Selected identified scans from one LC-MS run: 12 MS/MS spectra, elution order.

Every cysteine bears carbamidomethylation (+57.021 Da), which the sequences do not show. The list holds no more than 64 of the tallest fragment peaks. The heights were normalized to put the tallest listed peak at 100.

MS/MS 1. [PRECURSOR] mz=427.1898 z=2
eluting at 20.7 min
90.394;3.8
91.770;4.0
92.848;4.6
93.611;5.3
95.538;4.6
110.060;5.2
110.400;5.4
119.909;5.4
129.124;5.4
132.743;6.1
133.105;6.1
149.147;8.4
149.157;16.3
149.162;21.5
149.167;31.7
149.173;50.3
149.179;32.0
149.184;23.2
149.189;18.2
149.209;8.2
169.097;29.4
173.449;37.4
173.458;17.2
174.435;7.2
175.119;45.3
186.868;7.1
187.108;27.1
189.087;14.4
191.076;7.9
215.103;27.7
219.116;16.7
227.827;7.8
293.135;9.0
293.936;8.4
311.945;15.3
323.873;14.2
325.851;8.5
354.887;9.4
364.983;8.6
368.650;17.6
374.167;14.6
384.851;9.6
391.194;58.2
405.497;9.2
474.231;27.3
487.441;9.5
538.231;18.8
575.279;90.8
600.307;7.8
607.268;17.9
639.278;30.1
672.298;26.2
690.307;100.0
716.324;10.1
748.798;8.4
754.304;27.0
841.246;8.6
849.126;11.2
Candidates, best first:
1. VDTM(ox)SER - near certain, 99%
Assignments: y1 = 175.119; a2 = 187.108; b2 = 215.103; y6-H2O(2+) = 368.650; y3-NH3 = 374.167; y3 = 391.194; y4-CH4SO = 474.231; y4 = 538.231; y5-CH4SO = 575.279; y5 = 639.278; y6-CH4SO = 690.307; y6 = 754.304

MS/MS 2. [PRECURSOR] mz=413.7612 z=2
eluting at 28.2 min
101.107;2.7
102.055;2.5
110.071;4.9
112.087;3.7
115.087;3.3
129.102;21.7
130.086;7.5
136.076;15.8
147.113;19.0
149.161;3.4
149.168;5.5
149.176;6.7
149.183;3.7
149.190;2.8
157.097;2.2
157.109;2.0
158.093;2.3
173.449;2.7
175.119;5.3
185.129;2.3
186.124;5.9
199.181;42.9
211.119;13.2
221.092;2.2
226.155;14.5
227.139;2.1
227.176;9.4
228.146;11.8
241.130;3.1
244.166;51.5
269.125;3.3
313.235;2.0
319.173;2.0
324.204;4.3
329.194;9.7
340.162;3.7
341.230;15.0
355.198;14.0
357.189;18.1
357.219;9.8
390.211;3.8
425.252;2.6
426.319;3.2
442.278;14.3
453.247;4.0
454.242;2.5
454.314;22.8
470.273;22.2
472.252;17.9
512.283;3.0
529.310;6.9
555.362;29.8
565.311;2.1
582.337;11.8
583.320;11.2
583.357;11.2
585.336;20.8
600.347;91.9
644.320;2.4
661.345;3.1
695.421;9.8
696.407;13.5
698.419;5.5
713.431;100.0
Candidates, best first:
1. ILAREPK - near certain, 99%
Assignments: immonium K = 101.107; immonium E = 102.055; immonium R-NH3 = 112.087; y1-H2O = 129.102; y1-NH3 = 130.086; y1 = 147.113; internal LA = 185.129; a2 = 199.181; y2-H2O = 226.155; y2-NH3 = 227.139; b2 = 227.176; internal AR = 228.146; y2 = 244.166; internal LAR = 341.230; y3-H2O = 355.198; internal ARE = 357.189; y6(2+) = 357.219; a4 = 426.319; internal AREP = 454.242; b4 = 454.314; internal LARE = 470.273; y4-NH3 = 512.283; y4 = 529.310; a5 = 555.362; y5-H2O = 582.337; y5-NH3 = 583.320; b5 = 583.357; y5 = 600.347; y6-H2O = 695.421; y6-NH3 = 696.407; y6 = 713.431

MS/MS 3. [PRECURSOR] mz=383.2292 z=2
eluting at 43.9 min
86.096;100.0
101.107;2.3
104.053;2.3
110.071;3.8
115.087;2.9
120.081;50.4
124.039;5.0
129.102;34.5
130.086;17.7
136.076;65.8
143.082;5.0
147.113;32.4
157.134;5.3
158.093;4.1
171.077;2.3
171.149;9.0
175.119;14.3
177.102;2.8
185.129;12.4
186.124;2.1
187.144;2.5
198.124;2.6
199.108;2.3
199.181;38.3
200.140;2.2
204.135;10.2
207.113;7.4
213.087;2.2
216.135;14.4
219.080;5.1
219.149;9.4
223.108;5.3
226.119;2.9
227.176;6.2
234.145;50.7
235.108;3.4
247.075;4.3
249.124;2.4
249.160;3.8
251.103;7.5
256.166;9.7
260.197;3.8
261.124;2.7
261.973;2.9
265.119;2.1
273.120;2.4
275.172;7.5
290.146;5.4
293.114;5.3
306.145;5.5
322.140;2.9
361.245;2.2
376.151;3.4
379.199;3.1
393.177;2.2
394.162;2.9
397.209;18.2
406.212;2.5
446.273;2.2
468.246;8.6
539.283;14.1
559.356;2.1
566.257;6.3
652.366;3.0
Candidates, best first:
1. LLAAYSK - near certain, 99%
Assignments: immonium L/I = 86.096; immonium K = 101.107; internal AA-CO = 115.087; y1-H2O = 129.102; y1-NH3 = 130.086; immonium Y = 136.076; internal AA = 143.082; y1 = 147.113; internal LA-CO = 157.134; internal LA = 185.129; a2 = 199.181; internal AY-CO = 207.113; y2-H2O = 216.135; internal YS-CO = 223.108; b2 = 227.176; y2 = 234.145; internal AY = 235.108; internal YS = 251.103; internal LAA = 256.166; internal AAY = 306.145; internal AYS = 322.140; y3-H2O = 379.199; internal AAYS = 393.177; y3 = 397.209; y4 = 468.246; y5 = 539.283; y6 = 652.366

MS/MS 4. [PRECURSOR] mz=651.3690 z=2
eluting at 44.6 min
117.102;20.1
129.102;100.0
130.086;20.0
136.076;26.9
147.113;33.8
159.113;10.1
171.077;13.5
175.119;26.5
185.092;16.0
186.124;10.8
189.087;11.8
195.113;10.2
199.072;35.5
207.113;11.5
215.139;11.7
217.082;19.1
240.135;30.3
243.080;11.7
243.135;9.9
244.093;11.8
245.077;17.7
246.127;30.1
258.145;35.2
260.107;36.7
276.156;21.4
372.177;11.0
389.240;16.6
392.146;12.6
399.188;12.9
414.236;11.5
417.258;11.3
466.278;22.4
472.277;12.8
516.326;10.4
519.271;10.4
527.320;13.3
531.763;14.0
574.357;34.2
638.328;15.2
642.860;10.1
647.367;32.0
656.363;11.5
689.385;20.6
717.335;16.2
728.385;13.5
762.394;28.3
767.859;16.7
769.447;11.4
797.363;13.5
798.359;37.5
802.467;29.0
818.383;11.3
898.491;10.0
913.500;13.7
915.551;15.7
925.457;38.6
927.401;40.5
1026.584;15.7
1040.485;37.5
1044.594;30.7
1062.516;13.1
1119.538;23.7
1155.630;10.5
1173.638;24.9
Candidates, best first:
1. KEEILDGKIEK - near certain, 99%
Assignments: y1-H2O = 129.102; y1-NH3 = 130.086; y1 = 147.113; b2-H2O = 240.135; b2 = 258.145; y2 = 276.156; internal EEI = 372.177; y3 = 389.240; internal LDGK = 414.236; y5 = 574.357; p-NH3(2+) = 642.860; y6 = 689.385; b6 = 728.385; y7 = 802.467; b8 = 913.500; y8 = 915.551; b9 = 1026.584; y9 = 1044.594; b10 = 1155.630; y10 = 1173.638
Probable co-eluting peptide: ESVTTANEGHYDMVNRK (3+, m/z 650.97): b2 = 217.082; y3 = 417.258; y4 = 516.326; y5 = 647.367; y6 = 762.394; y7 = 925.457; y8 = 1062.516; y9 = 1119.538

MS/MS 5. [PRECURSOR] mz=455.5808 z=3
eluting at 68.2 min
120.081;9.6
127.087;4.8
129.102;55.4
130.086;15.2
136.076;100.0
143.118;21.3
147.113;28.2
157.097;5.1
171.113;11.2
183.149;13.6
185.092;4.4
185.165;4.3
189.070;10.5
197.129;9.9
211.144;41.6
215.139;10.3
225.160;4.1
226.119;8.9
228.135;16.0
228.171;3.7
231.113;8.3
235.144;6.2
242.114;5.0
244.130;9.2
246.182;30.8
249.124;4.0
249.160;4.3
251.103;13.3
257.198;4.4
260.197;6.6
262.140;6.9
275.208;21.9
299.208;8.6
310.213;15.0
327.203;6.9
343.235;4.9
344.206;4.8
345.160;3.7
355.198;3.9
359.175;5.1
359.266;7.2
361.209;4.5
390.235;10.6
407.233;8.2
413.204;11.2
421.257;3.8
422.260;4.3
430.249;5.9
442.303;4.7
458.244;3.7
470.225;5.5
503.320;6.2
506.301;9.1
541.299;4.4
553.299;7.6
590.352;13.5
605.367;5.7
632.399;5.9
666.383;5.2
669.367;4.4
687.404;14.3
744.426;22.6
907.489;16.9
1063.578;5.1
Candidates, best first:
1. MGIGVYGPSLDKK - near certain, 99%
Assignments: y1-H2O = 129.102; y1-NH3 = 130.086; immonium Y = 136.076; y1 = 147.113; b2 = 189.070; internal GIG = 228.135; internal GPS = 242.114; y2-H2O = 257.198; y2 = 275.208; internal GIGV = 327.203; y6(2+) = 344.206; y10(3+) = 355.198; b4 = 359.175; y3 = 390.235; internal PSLD = 413.204; a5 = 430.249; b5 = 458.244; y4 = 503.320; internal PSLDK = 541.299; y5 = 590.352; y6 = 687.404; y7 = 744.426; y8 = 907.489; y10 = 1063.578

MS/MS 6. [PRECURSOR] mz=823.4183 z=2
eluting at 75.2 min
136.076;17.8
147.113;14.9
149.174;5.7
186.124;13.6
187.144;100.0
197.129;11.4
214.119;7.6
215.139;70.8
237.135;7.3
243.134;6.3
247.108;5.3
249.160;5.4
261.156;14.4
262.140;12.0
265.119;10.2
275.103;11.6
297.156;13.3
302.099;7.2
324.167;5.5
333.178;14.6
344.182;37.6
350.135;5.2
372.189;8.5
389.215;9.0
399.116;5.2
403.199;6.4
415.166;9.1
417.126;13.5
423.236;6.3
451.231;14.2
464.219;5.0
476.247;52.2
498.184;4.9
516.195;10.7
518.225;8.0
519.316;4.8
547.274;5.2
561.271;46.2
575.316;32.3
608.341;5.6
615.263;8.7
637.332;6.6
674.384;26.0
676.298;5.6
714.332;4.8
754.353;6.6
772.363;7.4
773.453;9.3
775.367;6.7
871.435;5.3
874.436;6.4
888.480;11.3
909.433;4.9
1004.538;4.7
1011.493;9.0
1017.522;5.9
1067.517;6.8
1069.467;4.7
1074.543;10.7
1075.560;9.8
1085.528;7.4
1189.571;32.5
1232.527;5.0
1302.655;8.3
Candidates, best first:
1. TIEIDGEDVVVSQGGK - near certain, 99%
Assignments: y1 = 147.113; y2-H2O = 186.124; a2 = 187.144; b2-H2O = 197.129; b2 = 215.139; internal IE = 243.134; y3 = 261.156; internal DGE = 302.099; b3 = 344.182; y4-NH3 = 372.189; y4 = 389.215; internal DGED = 417.126; y5 = 476.247; y6 = 575.316; y7 = 674.384; y8 = 773.453; y9 = 888.480; y10 = 1017.522; y11 = 1074.543; y12 = 1189.571; y13 = 1302.655
Probable co-eluting peptide: EYGVSVHVVDPMADK (2+, m/z 823.40): y2 = 262.140; y3 = 333.178; b3 = 350.135; y4 = 464.219; y5 = 561.271; y6 = 676.298; b7 = 772.363; y7 = 775.367; b8 = 871.435; y8 = 874.436; y9 = 1011.493; b10 = 1085.528

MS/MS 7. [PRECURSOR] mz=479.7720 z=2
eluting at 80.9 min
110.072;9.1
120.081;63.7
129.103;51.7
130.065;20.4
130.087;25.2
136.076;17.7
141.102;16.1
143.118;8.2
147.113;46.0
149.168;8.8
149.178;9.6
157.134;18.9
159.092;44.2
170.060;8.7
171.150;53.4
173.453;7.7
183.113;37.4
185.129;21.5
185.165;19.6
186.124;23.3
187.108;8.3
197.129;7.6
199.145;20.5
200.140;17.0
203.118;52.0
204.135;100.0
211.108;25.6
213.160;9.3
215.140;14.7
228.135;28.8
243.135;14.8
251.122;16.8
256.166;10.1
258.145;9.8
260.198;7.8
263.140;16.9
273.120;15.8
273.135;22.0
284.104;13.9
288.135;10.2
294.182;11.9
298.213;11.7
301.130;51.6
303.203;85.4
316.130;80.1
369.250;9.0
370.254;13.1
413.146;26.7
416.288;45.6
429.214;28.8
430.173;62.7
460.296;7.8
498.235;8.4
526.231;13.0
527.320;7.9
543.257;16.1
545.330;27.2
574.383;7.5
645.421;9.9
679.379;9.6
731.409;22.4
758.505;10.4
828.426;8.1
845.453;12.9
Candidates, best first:
1. INWEIVGK - near certain, 99%
Assignments: y1-H2O = 129.103; y1-NH3 = 130.087; y1 = 147.113; immonium W = 159.092; y2-H2O = 186.124; y2-NH3 = 187.108; a2 = 200.140; y2 = 204.135; b2-NH3 = 211.108; b2 = 228.135; y3 = 303.203; y4 = 416.288; internal WEI = 429.214; internal NWE = 430.173; b4-NH3 = 526.231; y5-H2O = 527.320; b4 = 543.257; y5 = 545.330; y6 = 731.409; y7-NH3 = 828.426; y7 = 845.453

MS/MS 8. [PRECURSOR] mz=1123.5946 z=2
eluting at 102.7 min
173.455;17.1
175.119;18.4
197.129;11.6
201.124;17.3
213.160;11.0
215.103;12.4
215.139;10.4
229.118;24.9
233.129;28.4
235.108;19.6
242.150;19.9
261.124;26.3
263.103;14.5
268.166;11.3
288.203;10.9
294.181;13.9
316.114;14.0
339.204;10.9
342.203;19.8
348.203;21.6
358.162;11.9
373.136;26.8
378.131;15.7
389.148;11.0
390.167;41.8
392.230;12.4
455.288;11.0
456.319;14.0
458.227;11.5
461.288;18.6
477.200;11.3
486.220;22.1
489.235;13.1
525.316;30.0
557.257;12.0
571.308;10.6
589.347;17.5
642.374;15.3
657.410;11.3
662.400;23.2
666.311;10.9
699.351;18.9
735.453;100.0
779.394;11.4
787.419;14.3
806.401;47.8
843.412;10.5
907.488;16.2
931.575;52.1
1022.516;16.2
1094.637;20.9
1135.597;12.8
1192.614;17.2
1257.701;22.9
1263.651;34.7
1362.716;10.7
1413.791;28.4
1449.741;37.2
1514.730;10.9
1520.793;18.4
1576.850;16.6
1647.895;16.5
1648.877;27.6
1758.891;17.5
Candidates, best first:
1. LDEAGIAYGVYYPVPLHLQK - near certain, 99%
Assignments: a2 = 201.124; b2 = 229.118; internal AGI = 242.150; internal PVP = 294.181; internal DEA = 316.114; internal PLH = 348.203; b3 = 358.162; internal DEAG = 373.136; a5 = 458.227; internal PLHL = 461.288; b5 = 486.220; y4 = 525.316; internal PLHLQ = 589.347; internal PVPLHL = 657.410; y6 = 735.453; y8 = 931.575; y9 = 1094.637; y10 = 1257.701; y12 = 1413.791; y13 = 1576.850; y14 = 1647.895
Probable co-eluting peptide: VCEPLGAASVAGTSYAAPWIAR (2+, m/z 1124.06): y1 = 175.119; b3 = 389.148; y5 = 642.374; y10 = 1135.597; y11 = 1192.614; y12 = 1263.651; y13 = 1362.716; y15 = 1520.793

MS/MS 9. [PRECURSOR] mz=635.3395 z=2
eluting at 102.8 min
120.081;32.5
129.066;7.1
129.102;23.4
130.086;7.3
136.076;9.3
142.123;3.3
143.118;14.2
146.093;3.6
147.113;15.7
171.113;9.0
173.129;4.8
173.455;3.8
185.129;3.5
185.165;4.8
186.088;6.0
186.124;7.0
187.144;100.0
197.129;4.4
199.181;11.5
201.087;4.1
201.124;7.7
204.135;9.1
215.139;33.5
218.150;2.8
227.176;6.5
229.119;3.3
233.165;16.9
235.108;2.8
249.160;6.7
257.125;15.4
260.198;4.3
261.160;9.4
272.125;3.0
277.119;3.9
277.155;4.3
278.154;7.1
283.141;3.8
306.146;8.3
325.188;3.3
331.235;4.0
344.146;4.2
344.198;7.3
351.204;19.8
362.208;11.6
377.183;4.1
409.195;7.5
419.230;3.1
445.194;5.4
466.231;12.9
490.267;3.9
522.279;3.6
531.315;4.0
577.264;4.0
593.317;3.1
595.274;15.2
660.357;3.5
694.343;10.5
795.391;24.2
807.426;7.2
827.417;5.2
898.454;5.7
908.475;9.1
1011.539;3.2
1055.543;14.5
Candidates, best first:
1. TIFLTVEDFGK - near certain, 99%
Assignments: immonium F = 120.081; y1-H2O = 129.102; y1-NH3 = 130.086; y1 = 147.113; internal TV-CO = 173.129; y2-H2O = 186.124; a2 = 187.144; b2-H2O = 197.129; internal TV = 201.124; y2 = 204.135; b2 = 215.139; internal VE = 229.119; internal IF-CO = 233.165; internal IF = 261.160; internal VED = 344.146; b3-H2O = 344.198; y3 = 351.204; b3 = 362.208; internal TVED = 445.194; y4 = 466.231; y5-H2O = 577.264; y5 = 595.274; y6 = 694.343; y7 = 795.391; y8 = 908.475; y9 = 1055.543
Probable co-eluting peptide: AGQLASFALMMK (2+, m/z 634.33): b2 = 129.066; b3 = 257.125; y2 = 278.154; y3 = 409.195; y4 = 522.279; y5 = 593.317; y7 = 827.417; y8 = 898.454; y9 = 1011.539

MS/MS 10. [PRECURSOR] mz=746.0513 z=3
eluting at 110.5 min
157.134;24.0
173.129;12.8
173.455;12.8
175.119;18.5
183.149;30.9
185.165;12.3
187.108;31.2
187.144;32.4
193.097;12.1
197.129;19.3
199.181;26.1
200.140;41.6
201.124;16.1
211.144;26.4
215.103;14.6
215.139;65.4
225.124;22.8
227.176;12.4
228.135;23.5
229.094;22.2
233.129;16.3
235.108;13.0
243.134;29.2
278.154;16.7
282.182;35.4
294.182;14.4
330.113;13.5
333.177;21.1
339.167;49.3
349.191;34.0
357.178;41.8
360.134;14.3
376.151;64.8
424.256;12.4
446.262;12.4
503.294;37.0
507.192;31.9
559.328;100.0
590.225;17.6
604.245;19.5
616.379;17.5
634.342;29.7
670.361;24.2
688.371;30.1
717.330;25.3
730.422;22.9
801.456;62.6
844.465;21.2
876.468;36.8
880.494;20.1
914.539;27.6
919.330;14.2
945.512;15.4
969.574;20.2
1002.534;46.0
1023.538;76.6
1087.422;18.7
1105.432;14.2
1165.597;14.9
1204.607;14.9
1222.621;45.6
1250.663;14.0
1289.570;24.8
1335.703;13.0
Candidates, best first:
1. ALPYDMPIIGYGTNNINTLR - near certain, 99%
Assignments: a2 = 157.134; y1 = 175.119; b3 = 282.182; y4 = 503.294; y5 = 616.379; y6 = 730.422; y7 = 844.465; y8 = 945.512; y9 = 1002.534; y10 = 1165.597; y11-H2O = 1204.607; y11 = 1222.621; y12 = 1335.703

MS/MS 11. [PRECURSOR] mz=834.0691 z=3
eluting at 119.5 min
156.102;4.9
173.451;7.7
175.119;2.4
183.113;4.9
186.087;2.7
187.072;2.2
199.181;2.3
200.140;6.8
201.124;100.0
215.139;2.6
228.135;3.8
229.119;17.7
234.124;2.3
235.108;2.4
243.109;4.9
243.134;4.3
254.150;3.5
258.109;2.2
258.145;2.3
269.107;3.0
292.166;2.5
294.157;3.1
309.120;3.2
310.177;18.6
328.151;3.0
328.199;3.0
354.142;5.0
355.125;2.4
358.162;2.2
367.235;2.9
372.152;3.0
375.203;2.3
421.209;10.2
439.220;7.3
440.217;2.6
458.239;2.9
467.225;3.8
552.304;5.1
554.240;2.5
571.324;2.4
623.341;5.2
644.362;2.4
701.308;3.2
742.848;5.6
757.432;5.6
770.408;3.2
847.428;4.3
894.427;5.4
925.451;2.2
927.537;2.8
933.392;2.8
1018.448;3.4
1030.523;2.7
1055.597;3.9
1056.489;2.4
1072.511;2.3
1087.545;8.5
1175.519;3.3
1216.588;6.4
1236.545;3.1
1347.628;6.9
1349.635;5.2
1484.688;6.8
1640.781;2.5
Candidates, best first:
1. DIEGANIFGVHMEGPYFAIEYK - near certain, 99%
Assignments: internal AN = 186.087; internal EG = 187.072; internal NI-CO = 200.140; a2 = 201.124; internal IE-CO = 215.139; internal NI = 228.135; b2 = 229.119; internal GAN = 243.109; internal IE = 243.134; internal EGA = 258.109; internal HM = 269.107; y2-H2O = 292.166; internal GVH = 294.157; y2 = 310.177; b3 = 358.162; internal EGAN = 372.152; internal NIF = 375.203; y3-H2O = 421.209; y3 = 439.220; y7-H2O(2+) = 458.239; y4 = 552.304; y5 = 623.341; y12(2+) = 742.848; y6 = 770.408; y15(2+) = 894.427; y8 = 1030.523; y9 = 1087.545; y10 = 1216.588; y11 = 1347.628; y12 = 1484.688; y14 = 1640.781

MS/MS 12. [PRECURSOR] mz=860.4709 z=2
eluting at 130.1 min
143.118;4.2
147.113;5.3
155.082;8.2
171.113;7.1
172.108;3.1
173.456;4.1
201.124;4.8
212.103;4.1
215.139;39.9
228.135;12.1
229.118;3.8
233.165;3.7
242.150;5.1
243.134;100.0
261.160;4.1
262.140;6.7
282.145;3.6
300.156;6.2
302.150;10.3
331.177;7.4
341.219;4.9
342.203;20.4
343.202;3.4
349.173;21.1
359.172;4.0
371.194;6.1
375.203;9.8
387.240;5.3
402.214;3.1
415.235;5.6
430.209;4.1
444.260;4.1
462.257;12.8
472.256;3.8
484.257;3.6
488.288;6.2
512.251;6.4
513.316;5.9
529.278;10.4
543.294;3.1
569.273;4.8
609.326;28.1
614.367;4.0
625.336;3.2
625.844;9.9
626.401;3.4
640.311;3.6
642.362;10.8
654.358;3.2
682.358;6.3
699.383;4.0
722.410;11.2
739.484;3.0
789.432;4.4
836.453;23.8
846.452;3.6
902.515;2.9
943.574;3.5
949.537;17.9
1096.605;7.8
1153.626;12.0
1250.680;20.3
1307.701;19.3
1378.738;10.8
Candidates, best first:
1. LEVAGPGFINIFLSDK - near certain, 99%
Assignments: internal VA-CO = 143.118; y1 = 147.113; internal GP = 155.082; internal VA = 171.113; internal LS = 201.124; internal GPG = 212.103; a2 = 215.139; internal IN = 228.135; internal EV = 229.118; internal FI-CO = 233.165; b2 = 243.134; internal FI = 261.160; y2 = 262.140; internal EVA-H2O = 282.145; internal EVA = 300.156; internal PGF = 302.150; internal INI = 341.219; b3 = 342.203; y3 = 349.173; internal GPGF = 359.172; internal FIN = 375.203; internal PGFI = 415.235; y4 = 462.257; internal FINI = 488.288; internal PGFIN = 529.278; y5 = 609.326; y11(2+) = 625.844; internal PGFINI = 642.362; y12(2+) = 654.358; y6 = 722.410; y7 = 836.453; y8 = 949.537; y9 = 1096.605; y10 = 1153.626; y11 = 1250.680; y12 = 1307.701; y13 = 1378.738

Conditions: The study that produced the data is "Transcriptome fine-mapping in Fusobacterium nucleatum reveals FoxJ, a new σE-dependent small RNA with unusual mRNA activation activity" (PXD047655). Sample from Fusobacterium nucleatum subsp. nucleatum ATCC 23726. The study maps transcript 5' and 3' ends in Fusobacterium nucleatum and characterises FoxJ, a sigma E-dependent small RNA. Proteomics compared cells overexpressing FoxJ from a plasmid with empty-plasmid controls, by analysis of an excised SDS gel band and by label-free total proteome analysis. Experimental condition: strain: ATCC 23726; material: cells; genome: NZ_CP028109.1. The protein sample was treated with trypsin for digestion. The instrument in this experiment was Orbitrap Fusion; ions were fragmented by HCD.